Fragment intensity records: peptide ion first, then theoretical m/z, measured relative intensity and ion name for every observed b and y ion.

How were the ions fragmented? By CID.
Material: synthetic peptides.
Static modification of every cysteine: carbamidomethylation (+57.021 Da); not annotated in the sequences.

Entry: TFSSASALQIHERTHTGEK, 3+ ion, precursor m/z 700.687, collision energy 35
249.123 4 b2
604.313 1 y10²⁺
636.815 2 b12²⁺
668.342 2 y11²⁺
724.884 5 y12²⁺
760.402 5 y13²⁺
803.918 17 y14²⁺
839.437 5 y15²⁺
882.953 16 y16²⁺
884.442 1 b16²⁺
926.469 100 y17²⁺
977.474 1 b18²⁺
1000.003 2 y18²⁺

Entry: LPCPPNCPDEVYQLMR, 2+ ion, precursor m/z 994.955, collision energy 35
371.175 3 b3
547.302 2 y4
679.323 2 b6
710.365 4 y5
761.345 7 y12²⁺
809.871 100 y13²⁺
839.354 3 b7
889.887 22 y14²⁺
938.476 18 y7
1051.434 4 b9
1150.556 18 y9
1180.476 1 b10
1279.545 2 b11
1310.587 8 y10
1424.630 2 y11
1521.682 9 y12
1618.735 21 y13
1778.766 4 y14
1814.791 1 b15

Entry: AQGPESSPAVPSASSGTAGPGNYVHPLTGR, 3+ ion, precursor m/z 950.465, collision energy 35
483.220 1 b5
543.325 10 y5
570.252 2 b6
605.820 3 y11²⁺
634.331 3 y12²⁺
657.284 4 b7
669.849 1 y13²⁺
680.384 5 y6
779.452 2 y7
792.400 2 y16²⁺
835.916 2 y17²⁺
924.442 12 b10
963.477 49 y20²⁺
1013.011 5 y21²⁺
1048.530 3 y22²⁺
1097.056 100 y23²⁺
1140.572 30 y24²⁺
1154.035 4 b25²⁺
1184.088 17 y25²⁺
1210.633 3 y11
1248.609 2 y26²⁺
1267.654 4 y12
1297.136 9 y27²⁺
1325.646 26 y28²⁺
1338.691 1 y13

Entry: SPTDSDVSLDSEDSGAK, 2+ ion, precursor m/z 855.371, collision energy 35
286.140 1 b3
362.203 7 y4
401.167 10 b4
477.230 4 y5
488.199 4 b5
603.226 15 b6
606.273 4 y6
693.305 24 y7
702.294 23 b7
763.329 4 y15²⁺
789.326 6 b8
808.332 37 y8
811.855 11 y16²⁺
902.410 6 b9
921.416 24 y9
1008.448 100 y10
1017.437 12 b10
1104.469 2 b11
1107.516 27 y11
1222.543 15 y12
1233.512 2 b12
1309.575 13 y13
1348.539 6 b13
1424.602 10 y14
1435.571 1 b14
1525.650 5 y15
1563.629 2 b16